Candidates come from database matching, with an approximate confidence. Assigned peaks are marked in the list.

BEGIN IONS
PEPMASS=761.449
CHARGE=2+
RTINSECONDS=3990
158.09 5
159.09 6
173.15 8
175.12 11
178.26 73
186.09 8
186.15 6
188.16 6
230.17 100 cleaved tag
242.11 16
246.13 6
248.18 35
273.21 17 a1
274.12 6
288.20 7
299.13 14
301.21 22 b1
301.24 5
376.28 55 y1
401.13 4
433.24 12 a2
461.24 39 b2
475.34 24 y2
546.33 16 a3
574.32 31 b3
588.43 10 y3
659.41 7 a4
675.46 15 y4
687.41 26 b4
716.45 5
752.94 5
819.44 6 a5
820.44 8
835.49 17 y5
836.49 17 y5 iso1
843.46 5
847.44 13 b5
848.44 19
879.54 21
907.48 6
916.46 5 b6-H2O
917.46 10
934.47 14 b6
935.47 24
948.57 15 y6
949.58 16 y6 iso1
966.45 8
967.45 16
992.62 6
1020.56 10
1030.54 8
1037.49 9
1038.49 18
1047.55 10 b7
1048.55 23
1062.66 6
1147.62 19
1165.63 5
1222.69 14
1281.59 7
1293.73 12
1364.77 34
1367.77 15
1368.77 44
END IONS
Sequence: (tmt)-AC(cam)LLC(cam)SLVK(tmt) (99%)
Matched intensity: 46%; Cleavages seen: 8 of 8; Protein: Transcription elongation factor SPT4 (Supt4h1, G3HJ77); Location: 15-23; Protein's organism: Cricetulus griseus; Observed mass: 1520.883 Da; Residues the ladder does not order: none

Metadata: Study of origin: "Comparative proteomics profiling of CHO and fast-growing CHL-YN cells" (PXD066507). The sample under study is from Cricetulus griseus. enzyme=trypsin. The mass spectrometer used was Orbitrap Fusion Lumos, with HCD as the fragmentation method.